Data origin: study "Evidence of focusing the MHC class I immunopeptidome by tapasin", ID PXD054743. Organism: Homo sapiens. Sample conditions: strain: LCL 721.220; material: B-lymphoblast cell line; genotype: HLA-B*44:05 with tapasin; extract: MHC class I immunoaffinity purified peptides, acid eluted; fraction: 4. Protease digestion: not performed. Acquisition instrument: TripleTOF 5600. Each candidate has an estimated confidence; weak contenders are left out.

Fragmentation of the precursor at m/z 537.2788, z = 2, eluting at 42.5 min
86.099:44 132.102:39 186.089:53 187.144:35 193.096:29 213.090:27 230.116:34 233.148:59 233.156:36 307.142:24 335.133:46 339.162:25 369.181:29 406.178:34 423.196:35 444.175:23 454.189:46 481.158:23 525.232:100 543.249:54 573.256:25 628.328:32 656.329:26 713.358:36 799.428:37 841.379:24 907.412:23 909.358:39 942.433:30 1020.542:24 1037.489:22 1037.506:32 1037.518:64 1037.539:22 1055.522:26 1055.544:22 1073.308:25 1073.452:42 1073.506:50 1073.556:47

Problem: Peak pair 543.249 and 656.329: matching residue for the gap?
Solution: The residue mass of leucine or isoleucine (L/I) is 113.084, which matches the gap of 113.080.

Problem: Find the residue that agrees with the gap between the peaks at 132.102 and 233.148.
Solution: They sit 101.046 apart, and that matches threonine (T) (residue mass 101.048).

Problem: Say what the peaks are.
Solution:
m/z 86.099: immonium L/I
m/z 132.102: y1
m/z 230.116: a2
m/z 233.148: y2
m/z 339.162: b3-H2O
m/z 454.189: b4-H2O
m/z 525.232: b5-H2O
m/z 543.249: b5
m/z 656.329: b6
m/z 713.358: b7
m/z 799.428: y8-NH3
m/z 1073.556: p

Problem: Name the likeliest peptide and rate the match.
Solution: QEVDAIGQTL (prob. 99%)

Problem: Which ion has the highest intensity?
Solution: For m/z 525.232, the assignment is b5-H2O: the first 5 residues (QEVDA), charge 1+ after loss of water.